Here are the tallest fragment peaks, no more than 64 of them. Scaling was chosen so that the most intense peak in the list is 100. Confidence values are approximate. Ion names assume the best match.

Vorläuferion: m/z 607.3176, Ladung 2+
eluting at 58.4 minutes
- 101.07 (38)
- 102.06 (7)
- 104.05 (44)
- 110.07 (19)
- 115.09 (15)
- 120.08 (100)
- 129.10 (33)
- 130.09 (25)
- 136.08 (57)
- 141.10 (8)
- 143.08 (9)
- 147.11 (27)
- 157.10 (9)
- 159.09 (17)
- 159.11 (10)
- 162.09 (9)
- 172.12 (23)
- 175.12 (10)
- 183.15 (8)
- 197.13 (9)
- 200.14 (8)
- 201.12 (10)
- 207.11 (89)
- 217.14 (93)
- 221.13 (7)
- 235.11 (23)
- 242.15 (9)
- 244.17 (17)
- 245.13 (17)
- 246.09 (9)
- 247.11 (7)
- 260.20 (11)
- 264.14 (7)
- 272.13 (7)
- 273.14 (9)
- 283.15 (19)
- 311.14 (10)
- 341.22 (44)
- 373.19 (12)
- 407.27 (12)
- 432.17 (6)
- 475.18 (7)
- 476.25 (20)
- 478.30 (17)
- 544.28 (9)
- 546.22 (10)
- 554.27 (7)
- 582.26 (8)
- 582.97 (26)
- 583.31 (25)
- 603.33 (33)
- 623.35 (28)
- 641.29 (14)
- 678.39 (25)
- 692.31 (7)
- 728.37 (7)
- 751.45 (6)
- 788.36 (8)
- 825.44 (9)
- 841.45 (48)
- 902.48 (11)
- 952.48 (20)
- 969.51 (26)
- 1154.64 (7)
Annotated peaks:
  147.11 y1 +K
  260.20 y2 +I
  407.27 y3 +F
  478.30 y4 +A
  678.39 y6 +AE
  841.45 y7 +Y
  969.51 y8 +Q
  245.13 b2 +ML
  373.19 b3 +Q
  129.10 y1-18
  130.09 y1-17
  952.48 y8-17
  476.25 y8-18^2
  217.14 a2
  207.11 int. YA-28
  235.11 int. YA
  242.15 int. LQ
  272.13 int. AEA
  101.07 imm Q
  102.06 imm E
  104.05 imm M
  120.08 imm F
  136.08 imm Y
Peptide matches:
  MLQYAEAFIK [almost certain]
Modifications: none; Elemental formula: C57H88N12O15S; Monoisotopic mass: 1212.6213 Da; Mass error: -0.5 ppm; Cleavages seen: 7 of 9; Source protein: MIOREX complex component 12 (MRX12, P47084); Species: Saccharomyces cerevisiae; Observed mass: 1212.621 Da; Order not shown by the fragments: M1-L2, A5-E6

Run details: The sample was sourced from Saccharomyces cerevisiae. The proteins underwent trypsin digestion.